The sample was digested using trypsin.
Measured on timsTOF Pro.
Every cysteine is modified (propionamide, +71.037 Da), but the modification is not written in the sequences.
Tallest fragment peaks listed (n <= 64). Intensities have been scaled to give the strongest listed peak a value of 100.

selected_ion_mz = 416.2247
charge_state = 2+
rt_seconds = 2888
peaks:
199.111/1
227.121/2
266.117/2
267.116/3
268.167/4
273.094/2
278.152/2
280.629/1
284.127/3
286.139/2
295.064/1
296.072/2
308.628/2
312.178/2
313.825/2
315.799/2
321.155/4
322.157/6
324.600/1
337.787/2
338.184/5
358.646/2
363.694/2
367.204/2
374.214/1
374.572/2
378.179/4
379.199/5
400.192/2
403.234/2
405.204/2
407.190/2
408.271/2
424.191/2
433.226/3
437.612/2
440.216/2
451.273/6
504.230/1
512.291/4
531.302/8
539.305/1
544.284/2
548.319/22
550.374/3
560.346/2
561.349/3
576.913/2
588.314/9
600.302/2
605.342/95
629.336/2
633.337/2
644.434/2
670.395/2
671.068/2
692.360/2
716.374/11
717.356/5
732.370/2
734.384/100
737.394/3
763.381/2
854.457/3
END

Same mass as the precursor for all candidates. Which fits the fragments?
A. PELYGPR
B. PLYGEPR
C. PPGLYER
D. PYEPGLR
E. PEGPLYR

Final answer: E, PEGPLYR.

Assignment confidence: very high
Peak assignments: 199.111 = a2; 266.117 = b3-H2O; 268.167 = internal-GPL; 284.127 = b3; 321.155 = y2-NH3; 338.184 = y2; 451.273 = y3; 531.302 = y4-NH3; 548.319 = y4; 588.314 = y5-NH3; 605.342 = y5; 716.374 = y6-H2O; 717.356 = y6-NH3; 734.384 = y6